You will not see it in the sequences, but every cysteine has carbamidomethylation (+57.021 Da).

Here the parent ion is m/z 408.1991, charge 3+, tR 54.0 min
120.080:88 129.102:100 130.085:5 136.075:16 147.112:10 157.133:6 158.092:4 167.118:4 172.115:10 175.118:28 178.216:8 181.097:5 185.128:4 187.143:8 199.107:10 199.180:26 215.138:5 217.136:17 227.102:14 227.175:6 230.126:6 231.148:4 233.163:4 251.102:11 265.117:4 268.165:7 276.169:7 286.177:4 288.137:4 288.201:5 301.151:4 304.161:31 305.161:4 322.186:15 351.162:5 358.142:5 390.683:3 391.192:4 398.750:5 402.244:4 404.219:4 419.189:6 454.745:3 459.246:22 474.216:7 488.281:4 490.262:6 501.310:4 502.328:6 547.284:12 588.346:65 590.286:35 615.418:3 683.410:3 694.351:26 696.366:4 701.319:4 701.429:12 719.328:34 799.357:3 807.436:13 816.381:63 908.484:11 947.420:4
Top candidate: FKMPEMHFR
Match confidence: high, 99%
Mods: none; Molecular formula: C56H83N15O12S2; Monoisotopic mass: 1221.5787 Da; From protein: Neuroblast differentiation-associated protein AHNAK (AHNAK, Q09666); Taxon: Homo sapiens; Precursor neutral mass: 1221.575 Da
Labelled peaks: 120.08: F immonium, 158.09: y1-NH3, 175.12: y1, 230.13: y3++, 276.17: b2, 305.16: y2-NH3, 322.19: y2, 351.16: y5-H2O++, 358.14: int(MPE), 459.25: y3, 474.22: y7++, 590.29: y4, 701.32: y5-H2O, 719.33: y5, 799.36: y6-NH3, 816.38: y6, 947.42: y7

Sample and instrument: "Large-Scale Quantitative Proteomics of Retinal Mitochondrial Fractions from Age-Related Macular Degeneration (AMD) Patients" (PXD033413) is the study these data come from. The sample analysed here came from Homo sapiens. Sample details: material: retinal pigment epithelium, organelle-enriched fraction; clinical group: early AMD (Minnesota Grading System stage 2). Protein cleavage by trypsin. Source instrument: Orbitrap Fusion Lumos.